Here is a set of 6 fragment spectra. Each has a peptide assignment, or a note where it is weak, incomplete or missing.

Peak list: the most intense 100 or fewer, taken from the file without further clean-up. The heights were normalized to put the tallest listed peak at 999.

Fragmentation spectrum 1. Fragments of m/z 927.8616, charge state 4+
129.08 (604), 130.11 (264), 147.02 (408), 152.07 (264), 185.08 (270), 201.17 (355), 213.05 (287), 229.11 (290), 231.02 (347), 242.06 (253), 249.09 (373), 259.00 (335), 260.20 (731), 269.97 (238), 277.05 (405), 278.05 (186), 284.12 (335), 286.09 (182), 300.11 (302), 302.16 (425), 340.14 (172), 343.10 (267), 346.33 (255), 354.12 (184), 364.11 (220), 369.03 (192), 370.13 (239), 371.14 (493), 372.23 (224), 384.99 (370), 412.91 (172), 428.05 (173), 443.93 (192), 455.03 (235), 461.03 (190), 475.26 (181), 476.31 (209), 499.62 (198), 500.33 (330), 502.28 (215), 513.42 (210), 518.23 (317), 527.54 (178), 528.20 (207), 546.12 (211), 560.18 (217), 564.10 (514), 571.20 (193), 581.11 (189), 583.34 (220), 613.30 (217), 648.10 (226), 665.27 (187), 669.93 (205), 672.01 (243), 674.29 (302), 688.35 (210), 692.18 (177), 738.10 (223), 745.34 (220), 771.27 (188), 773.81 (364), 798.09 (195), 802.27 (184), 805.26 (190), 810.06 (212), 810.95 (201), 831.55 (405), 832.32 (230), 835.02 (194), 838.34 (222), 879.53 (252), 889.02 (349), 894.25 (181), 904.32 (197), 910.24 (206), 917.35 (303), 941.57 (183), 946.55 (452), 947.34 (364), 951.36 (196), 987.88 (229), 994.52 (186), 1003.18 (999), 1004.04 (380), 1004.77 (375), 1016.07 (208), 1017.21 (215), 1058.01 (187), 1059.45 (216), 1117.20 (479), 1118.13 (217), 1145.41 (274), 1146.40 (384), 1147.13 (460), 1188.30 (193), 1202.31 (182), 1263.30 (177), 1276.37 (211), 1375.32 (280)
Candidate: not identified

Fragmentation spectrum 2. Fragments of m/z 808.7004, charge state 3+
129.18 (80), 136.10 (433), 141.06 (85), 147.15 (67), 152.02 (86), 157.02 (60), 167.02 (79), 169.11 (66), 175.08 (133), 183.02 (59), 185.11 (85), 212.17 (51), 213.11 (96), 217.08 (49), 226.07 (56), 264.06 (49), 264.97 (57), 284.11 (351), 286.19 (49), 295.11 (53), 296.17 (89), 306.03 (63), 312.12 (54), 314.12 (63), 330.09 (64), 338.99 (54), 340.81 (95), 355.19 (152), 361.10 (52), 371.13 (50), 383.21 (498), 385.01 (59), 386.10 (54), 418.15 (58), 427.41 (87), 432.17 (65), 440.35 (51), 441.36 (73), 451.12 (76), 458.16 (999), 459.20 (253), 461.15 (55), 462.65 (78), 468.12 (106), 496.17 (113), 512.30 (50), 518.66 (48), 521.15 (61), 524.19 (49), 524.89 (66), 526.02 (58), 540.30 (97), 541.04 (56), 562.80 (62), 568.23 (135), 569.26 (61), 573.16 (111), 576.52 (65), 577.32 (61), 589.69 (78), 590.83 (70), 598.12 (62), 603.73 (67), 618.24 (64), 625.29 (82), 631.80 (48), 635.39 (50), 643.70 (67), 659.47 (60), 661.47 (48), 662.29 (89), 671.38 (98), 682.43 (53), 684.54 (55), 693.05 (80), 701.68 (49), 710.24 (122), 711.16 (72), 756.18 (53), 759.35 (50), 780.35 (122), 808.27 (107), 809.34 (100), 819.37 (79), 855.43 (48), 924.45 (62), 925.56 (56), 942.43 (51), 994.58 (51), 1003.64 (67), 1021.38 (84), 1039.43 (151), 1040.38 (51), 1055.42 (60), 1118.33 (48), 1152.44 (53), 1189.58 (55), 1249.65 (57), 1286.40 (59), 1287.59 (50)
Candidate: none found

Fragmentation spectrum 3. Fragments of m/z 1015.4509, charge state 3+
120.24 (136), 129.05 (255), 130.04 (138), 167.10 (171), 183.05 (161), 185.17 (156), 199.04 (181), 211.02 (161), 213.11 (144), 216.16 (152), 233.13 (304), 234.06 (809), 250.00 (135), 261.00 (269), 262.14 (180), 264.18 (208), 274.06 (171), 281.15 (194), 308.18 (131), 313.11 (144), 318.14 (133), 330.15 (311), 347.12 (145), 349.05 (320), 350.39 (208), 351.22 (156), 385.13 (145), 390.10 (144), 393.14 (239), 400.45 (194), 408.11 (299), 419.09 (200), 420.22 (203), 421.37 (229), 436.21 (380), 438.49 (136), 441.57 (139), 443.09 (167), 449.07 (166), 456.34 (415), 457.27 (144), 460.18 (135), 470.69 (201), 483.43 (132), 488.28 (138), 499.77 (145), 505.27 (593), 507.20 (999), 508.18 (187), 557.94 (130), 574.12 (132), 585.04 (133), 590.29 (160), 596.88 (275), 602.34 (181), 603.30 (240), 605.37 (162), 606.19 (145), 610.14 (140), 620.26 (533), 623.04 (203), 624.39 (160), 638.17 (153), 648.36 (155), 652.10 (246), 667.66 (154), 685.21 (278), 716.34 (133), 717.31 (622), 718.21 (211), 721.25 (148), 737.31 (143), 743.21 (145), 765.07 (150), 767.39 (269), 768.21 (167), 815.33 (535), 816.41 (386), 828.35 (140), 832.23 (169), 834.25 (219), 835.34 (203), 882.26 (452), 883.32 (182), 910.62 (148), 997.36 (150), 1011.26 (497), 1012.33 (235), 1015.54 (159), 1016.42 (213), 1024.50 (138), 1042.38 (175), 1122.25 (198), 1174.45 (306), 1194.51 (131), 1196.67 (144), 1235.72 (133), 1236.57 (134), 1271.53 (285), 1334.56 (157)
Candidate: VLS[Phospho]PLRS[Phospho]PPLLGSES[Phospho]PYEDFLSADSK
ID confidence: 0.75
Alternative assignments: VLS[Phospho]PLRS[Phospho]PPLLGS[Phospho]ESPYEDFLSADSK (confidence 0.20)
Protein: Microtubule-associated protein 1B (Map1b, P14873)
What each peak is for the first candidate: 129.05 y1-H2O+, 213.11 b2+, 234.06 y2+, 349.05 y3+, 408.11 b7-H3PO4++, 420.22 y4+, 505.27 b9-H3PO4++, 507.20 y5+, 508.18 y5+ isotope, 590.29 b5+, 620.26 y6+, 648.36 b6-H3PO4+, 767.39 y7+, 768.21 y7+ isotope, 815.33 b7-H3PO4+, 882.26 y8+, 883.32 y8+ isotope, 1011.26 y9+, 1012.33 y9+ isotope, 1174.45 y10+, 1271.53 y11+

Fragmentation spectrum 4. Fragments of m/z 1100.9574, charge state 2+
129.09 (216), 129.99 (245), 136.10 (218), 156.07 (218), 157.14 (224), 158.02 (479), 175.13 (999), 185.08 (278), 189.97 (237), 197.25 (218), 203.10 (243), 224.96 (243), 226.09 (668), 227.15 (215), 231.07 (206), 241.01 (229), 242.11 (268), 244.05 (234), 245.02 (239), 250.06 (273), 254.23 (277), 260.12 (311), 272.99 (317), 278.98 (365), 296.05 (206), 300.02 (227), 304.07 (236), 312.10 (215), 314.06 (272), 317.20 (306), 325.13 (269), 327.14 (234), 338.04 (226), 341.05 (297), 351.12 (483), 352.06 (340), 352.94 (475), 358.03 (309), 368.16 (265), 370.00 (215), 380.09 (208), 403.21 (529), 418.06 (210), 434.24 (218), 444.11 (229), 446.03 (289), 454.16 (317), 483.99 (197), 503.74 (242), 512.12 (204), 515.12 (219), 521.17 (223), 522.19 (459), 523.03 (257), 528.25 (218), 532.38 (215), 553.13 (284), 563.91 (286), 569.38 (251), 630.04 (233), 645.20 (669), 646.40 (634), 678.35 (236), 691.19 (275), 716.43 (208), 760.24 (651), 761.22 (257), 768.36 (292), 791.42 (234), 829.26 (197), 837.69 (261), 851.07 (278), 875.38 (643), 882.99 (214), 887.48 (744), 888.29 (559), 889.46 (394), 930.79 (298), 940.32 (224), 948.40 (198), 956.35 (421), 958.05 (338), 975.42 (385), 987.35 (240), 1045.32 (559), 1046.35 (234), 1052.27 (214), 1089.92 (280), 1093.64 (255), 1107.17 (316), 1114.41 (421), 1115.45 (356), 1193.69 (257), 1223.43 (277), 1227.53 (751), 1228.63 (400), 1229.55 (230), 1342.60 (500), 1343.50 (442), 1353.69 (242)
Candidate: DSSGDGELDLS[Phospho]GIDDLEIDR
ID confidence: 0.95
Molecular formula: C85H138N23O43P | Protein: Transcription factor IIIB 90 kDa subunit (Brf1, Q8CFK2)
What each peak is: 175.13 y1+, 185.08 b2-H2O+, 203.10 b2+, 403.21 y3+, 444.11 b5-H2O+, 515.12 y4-NH3+, 532.38 y4+, 630.04 b7-H2O+, 645.20 y5+, 760.24 y6+, 875.38 y7+, 956.35 y17++, 1045.32 y9+, 1046.35 y9+ isotope, 1114.41 y10-H3PO4+, 1115.45 y10-H3PO4+ isotope, 1227.53 y11-H3PO4+, 1228.63 y11-H3PO4+ isotope, 1342.60 y12-H3PO4+, 1343.50 y12-H3PO4+ isotope

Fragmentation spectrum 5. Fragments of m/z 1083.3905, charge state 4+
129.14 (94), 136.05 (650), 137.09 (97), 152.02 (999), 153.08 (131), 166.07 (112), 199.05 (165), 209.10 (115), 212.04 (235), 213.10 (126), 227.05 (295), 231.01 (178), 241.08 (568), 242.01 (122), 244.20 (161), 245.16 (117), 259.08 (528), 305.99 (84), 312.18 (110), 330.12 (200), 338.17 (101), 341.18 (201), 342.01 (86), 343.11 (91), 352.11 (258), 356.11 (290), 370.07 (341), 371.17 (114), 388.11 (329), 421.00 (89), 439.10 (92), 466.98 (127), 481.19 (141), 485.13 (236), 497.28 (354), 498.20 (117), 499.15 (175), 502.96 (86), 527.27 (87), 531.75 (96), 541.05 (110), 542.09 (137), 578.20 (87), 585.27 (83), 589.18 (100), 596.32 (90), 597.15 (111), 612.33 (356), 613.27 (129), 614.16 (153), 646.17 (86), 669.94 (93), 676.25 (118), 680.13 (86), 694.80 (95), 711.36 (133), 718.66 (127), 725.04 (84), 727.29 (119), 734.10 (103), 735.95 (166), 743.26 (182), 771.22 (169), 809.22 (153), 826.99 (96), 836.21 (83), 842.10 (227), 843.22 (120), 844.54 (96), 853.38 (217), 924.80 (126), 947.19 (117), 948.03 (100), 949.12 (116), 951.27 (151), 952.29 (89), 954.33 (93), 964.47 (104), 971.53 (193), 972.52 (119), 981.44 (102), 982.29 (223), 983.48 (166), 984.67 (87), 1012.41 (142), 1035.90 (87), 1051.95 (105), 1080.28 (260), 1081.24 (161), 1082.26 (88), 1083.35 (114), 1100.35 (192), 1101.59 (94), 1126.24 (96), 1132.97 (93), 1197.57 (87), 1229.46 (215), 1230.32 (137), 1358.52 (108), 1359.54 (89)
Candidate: S[Phospho]AAGS[Phospho]EKEEEPEEEEEEEEEYDEEEEEEDDDRPPK
ID confidence: 0.98
Molecular formula: C167H246N40O91P2 | Protein: Transcription elongation factor SPT5 (Supt5h, O55201)
What each peak is: 136.05 immonium Y, 212.04 b3-H3PO4+, 244.20 y2+, 341.18 y3+, 497.28 y4+, 498.20 y4+ isotope, 589.18 b11-H3PO4++, 612.33 y5+, 613.27 y5+ isotope, 727.29 y6+, 951.27 b9-H3PO4+, 952.29 b9-H3PO4+ isotope, 971.53 y8+, 972.52 y8+ isotope, 1100.35 y9+, 1229.46 y10+, 1230.32 y10+ isotope, 1358.52 y11+, 1359.54 y11+ isotope

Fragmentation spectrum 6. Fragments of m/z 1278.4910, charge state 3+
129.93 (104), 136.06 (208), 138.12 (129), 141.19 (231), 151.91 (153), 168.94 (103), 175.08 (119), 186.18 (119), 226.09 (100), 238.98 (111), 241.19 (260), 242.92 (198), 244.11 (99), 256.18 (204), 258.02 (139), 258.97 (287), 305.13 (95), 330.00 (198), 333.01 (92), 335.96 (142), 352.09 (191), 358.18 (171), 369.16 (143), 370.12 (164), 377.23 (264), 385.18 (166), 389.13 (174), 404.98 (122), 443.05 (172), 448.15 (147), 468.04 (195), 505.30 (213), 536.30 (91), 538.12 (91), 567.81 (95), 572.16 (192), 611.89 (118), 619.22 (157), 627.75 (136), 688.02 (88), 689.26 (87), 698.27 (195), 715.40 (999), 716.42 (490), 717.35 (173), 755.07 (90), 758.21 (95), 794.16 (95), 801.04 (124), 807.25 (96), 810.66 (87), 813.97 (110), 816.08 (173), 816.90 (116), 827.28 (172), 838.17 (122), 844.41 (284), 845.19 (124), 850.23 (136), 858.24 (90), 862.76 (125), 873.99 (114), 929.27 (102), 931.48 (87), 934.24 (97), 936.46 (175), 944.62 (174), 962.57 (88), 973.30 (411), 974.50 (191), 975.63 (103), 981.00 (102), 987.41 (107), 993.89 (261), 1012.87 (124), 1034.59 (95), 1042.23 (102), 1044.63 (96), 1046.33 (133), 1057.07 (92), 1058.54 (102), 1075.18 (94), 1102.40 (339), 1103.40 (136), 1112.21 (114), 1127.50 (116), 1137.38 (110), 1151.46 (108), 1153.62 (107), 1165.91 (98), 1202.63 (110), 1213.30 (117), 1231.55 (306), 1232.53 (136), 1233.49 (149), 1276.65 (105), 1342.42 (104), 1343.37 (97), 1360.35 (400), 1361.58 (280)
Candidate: unassigned

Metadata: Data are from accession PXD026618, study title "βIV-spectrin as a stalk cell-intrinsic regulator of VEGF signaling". The specimen is from Mus musculus. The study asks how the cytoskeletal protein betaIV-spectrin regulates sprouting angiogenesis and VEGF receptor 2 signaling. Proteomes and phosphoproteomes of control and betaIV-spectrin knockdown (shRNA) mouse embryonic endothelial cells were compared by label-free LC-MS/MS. The experiment used Orbitrap Fusion Lumos as its mass spectrometer. Expect fragment mass errors of up to 0.5 m/z.